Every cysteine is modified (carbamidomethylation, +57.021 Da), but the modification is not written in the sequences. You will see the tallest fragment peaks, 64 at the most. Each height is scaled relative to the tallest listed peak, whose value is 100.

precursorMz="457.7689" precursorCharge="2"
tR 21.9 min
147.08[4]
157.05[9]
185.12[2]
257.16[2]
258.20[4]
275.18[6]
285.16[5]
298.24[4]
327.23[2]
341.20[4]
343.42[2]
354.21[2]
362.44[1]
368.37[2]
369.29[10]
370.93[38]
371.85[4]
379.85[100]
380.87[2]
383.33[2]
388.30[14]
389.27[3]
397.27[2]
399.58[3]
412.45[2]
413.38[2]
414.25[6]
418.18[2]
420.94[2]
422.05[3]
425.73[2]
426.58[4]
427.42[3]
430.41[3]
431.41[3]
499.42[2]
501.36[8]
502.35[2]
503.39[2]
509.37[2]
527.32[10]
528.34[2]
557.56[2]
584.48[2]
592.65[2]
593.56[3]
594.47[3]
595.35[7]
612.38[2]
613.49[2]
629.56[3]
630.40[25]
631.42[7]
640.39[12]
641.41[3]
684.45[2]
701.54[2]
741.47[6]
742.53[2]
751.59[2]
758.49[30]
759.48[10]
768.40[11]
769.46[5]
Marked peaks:
- 147.08: y1
- 275.18: y2
- 388.30: y3
- 501.36: y4
- 630.40: y5
- 758.49: y6
- 379.85: y6^2+
- 157.05: b2
- 285.16: b3
- 414.25: b4
- 527.32: b5
- 640.39: b6
- 768.40: b7
- 258.20: y2-17
- 741.47: y6-17
- 370.93: y6-18^2+
- 509.37: b5-18
- 389.27: y3 13C
- 502.35: y4 13C
- 528.34: b5 13C
- 631.42: y5 13C
- 641.41: b6 13C
- 742.53: y6-17 13C
- 759.48: y6 13C
- 769.46: b7 13C
Peptide matches: {"GVQEILQK": "99%"}
PTMs: none | Calculated mass: 913.5233 Da | Precursor mass error: -0.0 ppm | Backbone bonds with an ion: 6 of 7 | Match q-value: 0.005

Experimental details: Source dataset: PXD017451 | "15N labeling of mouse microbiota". Sample conditions: organism: Mus musculus gut microbiota; material: stool; treatment: 15N-labelled diet; mixture: labelled sample plus unlabelled day 0 reference. The digest was prepared with trypsin. The fragmentation method was CID, and the measurements were made on LTQ Orbitrap Elite. Expect fragment mass errors of up to 0.5 m/z.